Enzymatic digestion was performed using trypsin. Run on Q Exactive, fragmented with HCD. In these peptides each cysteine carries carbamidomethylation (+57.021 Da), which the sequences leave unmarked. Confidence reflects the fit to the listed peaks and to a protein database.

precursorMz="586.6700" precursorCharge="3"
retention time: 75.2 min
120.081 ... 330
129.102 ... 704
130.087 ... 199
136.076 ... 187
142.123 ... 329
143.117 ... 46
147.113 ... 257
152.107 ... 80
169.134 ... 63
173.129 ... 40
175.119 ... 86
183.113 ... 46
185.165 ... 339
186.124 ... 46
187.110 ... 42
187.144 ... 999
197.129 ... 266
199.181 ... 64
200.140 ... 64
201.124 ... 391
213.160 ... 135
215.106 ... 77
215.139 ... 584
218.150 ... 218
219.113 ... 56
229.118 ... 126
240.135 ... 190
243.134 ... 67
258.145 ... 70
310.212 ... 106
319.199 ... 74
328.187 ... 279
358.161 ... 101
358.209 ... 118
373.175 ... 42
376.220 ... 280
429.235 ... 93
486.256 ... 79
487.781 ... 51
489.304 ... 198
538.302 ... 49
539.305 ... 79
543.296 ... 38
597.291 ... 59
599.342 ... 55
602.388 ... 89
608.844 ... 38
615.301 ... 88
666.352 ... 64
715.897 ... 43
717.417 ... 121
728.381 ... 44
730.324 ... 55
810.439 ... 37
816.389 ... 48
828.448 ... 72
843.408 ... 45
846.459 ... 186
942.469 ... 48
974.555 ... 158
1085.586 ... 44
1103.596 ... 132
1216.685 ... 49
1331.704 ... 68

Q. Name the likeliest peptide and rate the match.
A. ITLVDIEKEDIIGTAK, probability 99%

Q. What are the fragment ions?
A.
m/z 147.113: y1 +K
m/z 218.150: y2 +A
m/z 319.199: y3 +T
m/z 376.220: y4 +G
m/z 489.304: y5 +I
m/z 602.388: y6 +I
m/z 717.417: y7 +D
m/z 846.459: y8 +E
m/z 974.555: y9 +K
m/z 487.781: y9²⁺
m/z 1103.596: y10 +E
m/z 1216.685: y11 +I
m/z 608.844: y11²⁺
m/z 1331.704: y12 +D
m/z 666.352: y12²⁺
m/z 715.897: y13²⁺ +V
m/z 215.139: b2 +IT
m/z 129.102: y1-H2O
m/z 130.087: y1-NH3
m/z 200.140: y2-H2O
m/z 201.124: y2-NH3
m/z 358.209: y4-H2O
m/z 828.448: y8-H2O
m/z 1085.586: y10-H2O
m/z 543.296: y10-H2O²⁺
m/z 197.129: b2-H2O
m/z 310.212: b3-H2O
m/z 187.144: a2
m/z 185.165: internal LV-CO
m/z 213.160: internal LV
m/z 229.118: internal DI
m/z 240.135: internal EK-H2O
m/z 243.134: internal IE
m/z 258.145: internal EK
m/z 328.187: internal LVD
m/z 358.161: internal DIE
m/z 373.175: internal KED
m/z 429.235: internal TLVD
m/z 486.256: internal DIEK

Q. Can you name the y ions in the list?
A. y1, y2, y3, y4, y5, y6, y7, y8, y9, y10, y11, y12 and y13.

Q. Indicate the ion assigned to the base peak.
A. The m/z 187.144 peak is a2, meaning the first 2 residues (IT), charge 1+, minus CO.